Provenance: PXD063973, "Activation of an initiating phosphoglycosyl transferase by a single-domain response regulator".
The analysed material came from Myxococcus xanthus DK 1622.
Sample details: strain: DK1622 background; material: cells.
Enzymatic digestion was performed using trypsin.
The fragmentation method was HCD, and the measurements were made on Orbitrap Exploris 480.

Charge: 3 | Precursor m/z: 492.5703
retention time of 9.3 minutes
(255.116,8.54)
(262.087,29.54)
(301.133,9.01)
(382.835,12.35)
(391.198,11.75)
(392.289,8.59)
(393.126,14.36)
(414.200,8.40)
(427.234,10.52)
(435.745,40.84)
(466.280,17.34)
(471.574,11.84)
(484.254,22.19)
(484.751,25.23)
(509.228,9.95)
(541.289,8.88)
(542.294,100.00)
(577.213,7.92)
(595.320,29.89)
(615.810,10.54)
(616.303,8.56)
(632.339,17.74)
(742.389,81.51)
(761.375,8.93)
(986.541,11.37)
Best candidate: M(ox)NMPPKEAQASQK - 0.70; MNM(ox)PPKEAQASQK - 0.20
From protein: Phosphoglucosamine mutase (glmM, A0AAE6G2B0) | Position in protein: 5-17 | Protein's organism: Myxococcus xanthus | Observed mass: 1474.689 Da
Matched peaks (first sequence):
632.339,y6
761.375,y7
986.541,y9
542.294,y10(2+)
262.087,b2
393.126,b3